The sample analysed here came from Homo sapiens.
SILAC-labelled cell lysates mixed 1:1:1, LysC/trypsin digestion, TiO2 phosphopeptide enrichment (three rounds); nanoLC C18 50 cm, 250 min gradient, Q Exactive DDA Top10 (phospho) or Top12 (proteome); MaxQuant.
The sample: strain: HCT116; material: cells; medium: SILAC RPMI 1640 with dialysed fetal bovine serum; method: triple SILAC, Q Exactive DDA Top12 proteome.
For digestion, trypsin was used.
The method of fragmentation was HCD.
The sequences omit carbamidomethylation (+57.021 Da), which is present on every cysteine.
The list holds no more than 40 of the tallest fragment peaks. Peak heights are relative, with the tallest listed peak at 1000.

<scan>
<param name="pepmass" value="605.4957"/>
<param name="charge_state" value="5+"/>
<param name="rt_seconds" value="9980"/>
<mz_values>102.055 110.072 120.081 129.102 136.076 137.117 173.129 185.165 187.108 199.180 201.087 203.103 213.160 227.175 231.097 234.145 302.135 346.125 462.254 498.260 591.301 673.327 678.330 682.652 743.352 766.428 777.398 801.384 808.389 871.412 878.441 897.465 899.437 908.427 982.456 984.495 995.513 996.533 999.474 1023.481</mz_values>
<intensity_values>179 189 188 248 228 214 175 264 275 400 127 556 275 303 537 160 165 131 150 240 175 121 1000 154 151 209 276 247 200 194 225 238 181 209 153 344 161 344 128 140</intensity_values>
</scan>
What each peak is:
102.06  Imm-E
110.07  Imm-H
129.10  y1-H2O
203.10  a2
231.10  b2
234.15  y2
302.14  b3
346.13  int(SEE)
462.25  y4
591.30  y5
678.33  y6
682.65  b18 3+
777.40  y7
878.44  y8
1023.48  b18 2+
Top hit: TEAEPTHVNEEKLEHETAVTVSEEVSK at M+1, probable, 90%
Modified residues: none
From protein: A-kinase anchor protein 12 (AKAP12, Q02952)
Position in protein: 1346-1372
Organism: Homo sapiens